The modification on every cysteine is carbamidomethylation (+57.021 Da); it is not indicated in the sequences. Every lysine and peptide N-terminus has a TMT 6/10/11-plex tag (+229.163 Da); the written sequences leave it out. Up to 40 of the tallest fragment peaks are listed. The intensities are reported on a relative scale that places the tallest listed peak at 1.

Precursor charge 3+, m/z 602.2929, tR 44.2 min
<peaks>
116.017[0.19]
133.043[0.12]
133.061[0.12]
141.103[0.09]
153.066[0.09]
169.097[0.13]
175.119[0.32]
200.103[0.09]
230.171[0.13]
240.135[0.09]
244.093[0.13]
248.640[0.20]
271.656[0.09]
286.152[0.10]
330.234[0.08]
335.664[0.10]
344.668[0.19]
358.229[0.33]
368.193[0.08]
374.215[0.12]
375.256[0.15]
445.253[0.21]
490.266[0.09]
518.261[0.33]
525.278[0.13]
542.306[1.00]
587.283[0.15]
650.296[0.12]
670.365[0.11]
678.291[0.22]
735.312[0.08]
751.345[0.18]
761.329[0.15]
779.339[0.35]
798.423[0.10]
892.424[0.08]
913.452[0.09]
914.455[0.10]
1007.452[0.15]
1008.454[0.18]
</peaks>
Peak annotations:
175.119: y1
374.215: y3
445.253: y4
542.306: y5
271.656: y5^2
670.365: y6
798.423: y7
913.452: y8
358.229: b1
518.261: b2
678.291: b3
779.339: b4
892.424: b5
1007.452: b6
286.152: y2-NH3
525.278: y5-NH3
761.329: b4-H2O
330.234: a1
490.266: a2
650.296: a3
751.345: a4
141.103: int(PA-CO)
169.097: int(PA)
200.103: int(AQ)
240.135: int(PAA)
244.093: int(DQ)
368.193: int(QPAA)
133.043: Imm-C(cam)
230.171: cleaved tag
914.455: y8 iso1
1008.454: b6 iso1
Best hit: QCCTLDQQPAAQR
Assignment confidence: 0.99
Chemical formula: C69[13C]4H122N23[15N]O25S2; Precursor mass error: +0.5 ppm; Explained intensity: 81%; Bond coverage: 11 of 12; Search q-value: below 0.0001; Precursor neutral mass: 1803.857 Da

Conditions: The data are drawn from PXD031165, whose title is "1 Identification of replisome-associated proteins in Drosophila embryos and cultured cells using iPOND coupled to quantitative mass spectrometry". Sample species: Drosophila melanogaster. Conditions of this sample: extract: iPOND streptavidin pull-down of EdU-labelled nascent chromatin; multiplexed conditions: EdU pulse and thymidine chase replicates. Proteins were subjected to digestion with trypsin. Tandem mass spectra were obtained by HCD.